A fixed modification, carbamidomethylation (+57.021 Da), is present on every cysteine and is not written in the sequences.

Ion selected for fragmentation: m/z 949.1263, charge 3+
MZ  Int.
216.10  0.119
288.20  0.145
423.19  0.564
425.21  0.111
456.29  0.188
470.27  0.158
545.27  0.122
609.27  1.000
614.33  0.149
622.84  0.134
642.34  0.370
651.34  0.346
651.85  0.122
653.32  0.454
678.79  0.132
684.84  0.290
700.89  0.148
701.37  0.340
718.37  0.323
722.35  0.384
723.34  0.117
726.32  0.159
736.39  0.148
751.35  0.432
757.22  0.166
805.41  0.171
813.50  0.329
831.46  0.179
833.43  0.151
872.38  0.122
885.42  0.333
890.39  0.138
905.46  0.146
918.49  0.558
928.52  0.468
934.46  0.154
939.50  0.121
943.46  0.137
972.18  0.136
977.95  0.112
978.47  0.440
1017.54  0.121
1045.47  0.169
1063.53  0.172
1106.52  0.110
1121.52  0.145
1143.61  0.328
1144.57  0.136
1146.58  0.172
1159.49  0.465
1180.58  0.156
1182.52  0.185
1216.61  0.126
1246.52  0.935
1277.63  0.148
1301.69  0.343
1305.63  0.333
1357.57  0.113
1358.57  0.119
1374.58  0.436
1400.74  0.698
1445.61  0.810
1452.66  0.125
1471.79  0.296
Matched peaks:
423.19	y3
609.27	y4
722.35	y5
885.42	y6
1045.47	y7
1159.49	y8
1246.52	y9
1374.58	y10
1445.61	y11
456.29	b4
813.50	b7
928.52	b8
1143.61	b10
622.84	b11++
1301.69	b12
651.34	b12++
1400.74	b13
700.89	b13++
1471.79	b14
736.39	b14++
545.27	y4-CH4SO
1182.52	y9-CH4SO
1357.57	y10-NH3
678.79	y10-H2O++
614.33	b11-NH3++
642.34	b12-H2O++
943.46	precursor-NH3+++
216.10	int(SQ)
1358.57	y10-NH3 M+1
Shortlist:
* SVRLPFLDSQTGVAQSNCYIWM[+15.9949]EK (0.99)
Modified residues: oxidation on M22 | Formula: C125H193N33O39S2 | Theoretical neutral mass: 2844.3575 Da | Error: -0.1 ppm | Protein's organism: Homo sapiens | Stretches of unproven order: S1-L4, P5-L7, S9-Q10, M22-K24

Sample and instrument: Source organism: Homo sapiens. Sample details: strain: U2OS; treatment: hydroxyurea; time: 2 h; extract: His10-SUMO-2 conjugate purification (denaturing). Digestion enzyme: trypsin. Peptide fragmentation: HCD.